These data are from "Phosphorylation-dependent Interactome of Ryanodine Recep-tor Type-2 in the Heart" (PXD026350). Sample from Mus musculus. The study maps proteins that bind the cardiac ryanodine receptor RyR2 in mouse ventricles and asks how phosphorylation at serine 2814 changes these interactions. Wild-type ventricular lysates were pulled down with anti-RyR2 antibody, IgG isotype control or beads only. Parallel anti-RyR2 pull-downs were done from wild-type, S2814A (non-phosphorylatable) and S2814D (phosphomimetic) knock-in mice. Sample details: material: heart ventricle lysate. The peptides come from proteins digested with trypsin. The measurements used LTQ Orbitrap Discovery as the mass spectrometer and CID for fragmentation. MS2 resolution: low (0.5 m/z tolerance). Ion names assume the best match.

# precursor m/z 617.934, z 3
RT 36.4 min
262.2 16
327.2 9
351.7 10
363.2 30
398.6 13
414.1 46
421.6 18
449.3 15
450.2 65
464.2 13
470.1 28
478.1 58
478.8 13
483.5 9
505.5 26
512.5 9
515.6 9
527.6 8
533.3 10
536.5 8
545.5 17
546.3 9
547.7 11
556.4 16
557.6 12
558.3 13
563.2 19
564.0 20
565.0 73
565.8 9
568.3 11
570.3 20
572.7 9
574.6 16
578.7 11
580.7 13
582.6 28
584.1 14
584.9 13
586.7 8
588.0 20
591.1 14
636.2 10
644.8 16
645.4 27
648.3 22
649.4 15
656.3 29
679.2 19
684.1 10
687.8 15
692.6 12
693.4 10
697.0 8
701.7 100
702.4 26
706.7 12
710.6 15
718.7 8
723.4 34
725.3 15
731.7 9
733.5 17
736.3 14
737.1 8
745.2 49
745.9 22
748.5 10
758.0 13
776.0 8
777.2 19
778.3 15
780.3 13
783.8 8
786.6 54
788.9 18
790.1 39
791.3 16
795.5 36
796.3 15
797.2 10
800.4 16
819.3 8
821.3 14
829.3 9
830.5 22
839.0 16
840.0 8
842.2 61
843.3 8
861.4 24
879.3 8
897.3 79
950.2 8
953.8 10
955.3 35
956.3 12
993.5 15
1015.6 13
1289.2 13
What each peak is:
  701.7 b11^2+
  897.3 y7
  565.0 b9^2+
  450.2 y4
  842.2 b7
  478.1 b8^2+
  745.2 b12^2+
  955.3 b8
  723.4 y6
  363.2 y3
  645.4 b10^2+
  679.2 b6
  563.2 y5
  421.6 b7^2+
  262.2 y2
  449.3 y7^2+
  956.3 b8 isotope
  843.3 b7 isotope
  879.3 y7-H2O
Peptide matches:
1. HSYSGM[+15.9949]YLC[+71.0371]C[+57.0215]LSTSR 0.90
Chemical formula: C76H118N22O26S3; Calculated monoisotopic mass: 1850.7750 Da; Matched intensity: 37%; Cleavages seen: 8 of 14; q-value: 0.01; Protein: Ryanodine receptor 2 (Ryr2, E9Q401); Residues: 123-137; Protein's organism: Mus musculus; Neutral mass: 1850.780 Da; Residues the ladder does not order: H1-M6, S14-R15